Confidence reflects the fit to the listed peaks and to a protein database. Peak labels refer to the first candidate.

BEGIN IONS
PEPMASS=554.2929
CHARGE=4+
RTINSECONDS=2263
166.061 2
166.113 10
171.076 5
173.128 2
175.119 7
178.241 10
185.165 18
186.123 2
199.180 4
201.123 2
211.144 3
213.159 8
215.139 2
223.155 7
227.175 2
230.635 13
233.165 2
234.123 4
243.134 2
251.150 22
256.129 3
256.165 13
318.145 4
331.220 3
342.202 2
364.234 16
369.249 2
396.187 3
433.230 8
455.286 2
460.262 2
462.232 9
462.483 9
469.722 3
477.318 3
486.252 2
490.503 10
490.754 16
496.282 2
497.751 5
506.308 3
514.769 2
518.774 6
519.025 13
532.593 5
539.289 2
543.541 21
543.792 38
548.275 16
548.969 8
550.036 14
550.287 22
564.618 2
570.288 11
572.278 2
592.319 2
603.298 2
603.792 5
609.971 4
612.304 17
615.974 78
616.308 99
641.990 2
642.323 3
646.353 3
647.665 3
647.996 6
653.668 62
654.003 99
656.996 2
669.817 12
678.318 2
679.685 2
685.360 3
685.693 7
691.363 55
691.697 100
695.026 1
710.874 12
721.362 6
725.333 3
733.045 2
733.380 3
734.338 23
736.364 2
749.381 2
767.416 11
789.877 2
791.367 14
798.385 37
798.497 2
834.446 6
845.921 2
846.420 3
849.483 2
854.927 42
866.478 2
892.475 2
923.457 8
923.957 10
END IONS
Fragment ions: 166.113: y2++ | 175.119: y1 | 199.180: internal IL-CO | 215.139: internal LE-CO | 223.155: internal LH-CO | 227.175: internal IL | 230.635: y3++ | 243.134: internal LE | 251.150: internal LH | 256.165: b2 | 331.220: y2 | 364.234: internal ILH | 369.249: b3 | 433.230: y6++ | 460.262: y3 | 462.232: y14++++ | 462.483: y14++++ M+1 | 477.318: internal ILHL | 486.252: internal LKED | 490.503: y15++++ | 490.754: y15++++ M+1 | 496.282: b8++ | 497.751: y7++ | 506.308: b4 | 518.774: y16++++ | 519.025: y16++++ M+1 | 532.593: y12+++ | 548.275: y8++ | 550.036: precursor-NH3++++ | 550.287: precursor-NH3++++ M+1 | 570.288: y13+++ | 572.278: y4-NH3 | 603.298: y9-H2O++ | 603.792: y9-NH3++ | 612.304: y9++ | 615.974: y14+++ | 616.308: y14+++ M+1 | 653.668: y15+++ | 654.003: y15+++ M+1 | 669.817: y10++ | 685.360: y5-NH3 | 691.363: y16+++ | 691.697: y16+++ M+1 | 725.333: y11-H2O++ | 734.338: y11++ | 789.877: y12-NH3++ | 798.385: y12++ | 845.921: y13-H2O++ | 846.420: y13-NH3++ | 854.927: y13++ | 923.457: y14++ | 923.957: y14++ M+1
Sequence: [+43.0058]-VILHLKEDQTEYLEERR [65%]

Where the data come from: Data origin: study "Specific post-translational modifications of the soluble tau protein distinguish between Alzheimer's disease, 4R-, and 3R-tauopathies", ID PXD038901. The specimen is from Homo sapiens. The sample: material: post mortem brain cortex. Proteolysis: trypsin. For these measurements the instrument was Orbitrap Fusion Lumos and fragmentation was done by HCD.